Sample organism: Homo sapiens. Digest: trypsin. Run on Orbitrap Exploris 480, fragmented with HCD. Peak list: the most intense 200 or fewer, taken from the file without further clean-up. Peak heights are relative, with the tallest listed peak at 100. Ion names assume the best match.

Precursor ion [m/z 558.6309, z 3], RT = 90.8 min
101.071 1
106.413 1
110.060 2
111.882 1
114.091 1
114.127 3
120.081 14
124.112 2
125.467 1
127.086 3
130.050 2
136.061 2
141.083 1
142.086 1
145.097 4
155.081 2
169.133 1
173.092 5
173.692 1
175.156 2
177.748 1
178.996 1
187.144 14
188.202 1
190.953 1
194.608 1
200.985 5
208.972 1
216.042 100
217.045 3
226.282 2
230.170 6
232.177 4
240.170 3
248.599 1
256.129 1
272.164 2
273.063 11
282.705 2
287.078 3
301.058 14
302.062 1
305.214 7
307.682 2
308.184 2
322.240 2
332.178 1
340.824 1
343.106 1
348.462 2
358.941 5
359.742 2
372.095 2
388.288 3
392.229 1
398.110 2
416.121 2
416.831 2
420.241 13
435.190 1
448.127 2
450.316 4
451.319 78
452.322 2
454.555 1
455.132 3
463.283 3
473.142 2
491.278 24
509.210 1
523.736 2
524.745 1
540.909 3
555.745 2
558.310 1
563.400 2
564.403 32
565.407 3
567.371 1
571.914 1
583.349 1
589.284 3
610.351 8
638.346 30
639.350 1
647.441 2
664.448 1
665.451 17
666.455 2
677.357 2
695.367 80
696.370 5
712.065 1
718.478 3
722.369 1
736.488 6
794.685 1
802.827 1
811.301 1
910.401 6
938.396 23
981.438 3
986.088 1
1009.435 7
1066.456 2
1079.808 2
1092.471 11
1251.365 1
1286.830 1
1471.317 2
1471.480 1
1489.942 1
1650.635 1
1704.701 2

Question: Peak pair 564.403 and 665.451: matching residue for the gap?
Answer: They sit 101.048 apart, and that matches threonine (T) (residue mass 101.048).

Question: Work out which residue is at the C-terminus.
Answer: K (lysine).

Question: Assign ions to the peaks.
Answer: imm(F) (120.081); int. AT-CO (145.097); int. AT-H2O (155.081); int. AT (173.092); imm(Y(ph)) (216.042); imm(Y(ph)) M+1 (217.045); int. GY[Phospho]-CO (273.063); y2++ (282.705); int. GY[Phospho] (301.058); int. GY[Phospho] M+1 (302.062); whole tag (305.214); y4-H2O++ (359.742); int. GY[Phospho]A (372.095); int. Y[Phospho]AT-H2O (398.110); int. Y[Phospho]AT (416.121); b1+ (420.241); int. FGY[Phospho] (448.127); y1+ (451.319); y1+ M+1 (452.322); a2+ (463.283); int. GY[Phospho]AT (473.142); b2+ (491.278); y2+ (564.403); y2+ M+1 (565.407); a3+ (610.351); b3+ (638.346); b3+ M+1 (639.350); y3-H2O+ (647.441); y3+ (665.451); y3+ M+1 (666.455); b4-H2O+ (677.357); b4+ (695.367); b4+ M+1 (696.370); y4-H2O+ (718.478); y4+ (736.488); a5+ (910.401); b5+ (938.396); a6+ (981.438); b6+ (1009.435); b7-H2O+ (1092.471)

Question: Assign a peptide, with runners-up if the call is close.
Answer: [TMTpro]-DAFGY[Phospho]ATLK[TMTpro]
Certainty: 0.99
Alternative assignments: none

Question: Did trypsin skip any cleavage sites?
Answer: No, none.